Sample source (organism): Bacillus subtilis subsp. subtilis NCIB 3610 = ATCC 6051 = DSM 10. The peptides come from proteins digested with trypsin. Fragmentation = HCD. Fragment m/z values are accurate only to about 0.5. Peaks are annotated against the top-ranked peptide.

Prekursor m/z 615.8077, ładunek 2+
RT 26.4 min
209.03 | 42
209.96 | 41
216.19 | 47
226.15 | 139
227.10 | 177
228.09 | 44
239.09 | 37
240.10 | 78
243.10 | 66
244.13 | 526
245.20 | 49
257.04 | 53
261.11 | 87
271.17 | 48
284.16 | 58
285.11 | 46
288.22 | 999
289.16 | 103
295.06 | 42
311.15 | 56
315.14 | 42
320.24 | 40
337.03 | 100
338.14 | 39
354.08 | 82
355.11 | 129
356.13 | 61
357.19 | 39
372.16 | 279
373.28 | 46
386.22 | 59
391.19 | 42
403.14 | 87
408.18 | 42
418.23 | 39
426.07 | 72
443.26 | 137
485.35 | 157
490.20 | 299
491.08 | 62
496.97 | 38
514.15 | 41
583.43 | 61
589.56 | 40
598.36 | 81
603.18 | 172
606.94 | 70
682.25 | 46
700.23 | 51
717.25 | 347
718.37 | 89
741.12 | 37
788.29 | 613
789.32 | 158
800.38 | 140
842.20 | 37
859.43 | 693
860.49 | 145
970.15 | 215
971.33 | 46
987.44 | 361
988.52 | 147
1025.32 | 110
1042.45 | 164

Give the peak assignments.
288.22 = y2; 403.14 = y3; 490.20 = y4; 603.18 = y5; 717.25 = y6; 788.29 = y7; 859.43 = y8; 987.44 = y9; 244.13 = b2; 372.16 = b3; 443.26 = b4; 514.15 = b5; 741.12 = b7; 271.17 = y2-NH3; 700.23 = y6-NH3; 485.35 = y9-H2O++; 226.15 = b2-H2O; 227.10 = b2-NH3; 354.08 = b3-H2O; 355.11 = b3-NH3; 426.07 = b4-NH3; 216.19 = a2; 800.38 = a8; 606.94 = prec-H2O++; 373.28 = b3 isotope; 491.08 = y4 isotope; 718.37 = y6 isotope; 789.32 = y7 isotope; 860.49 = y8 isotope; 988.52 = y9 isotope

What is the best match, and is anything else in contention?
DQQAANISDIR
Probability: 0.99

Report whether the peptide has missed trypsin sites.
No.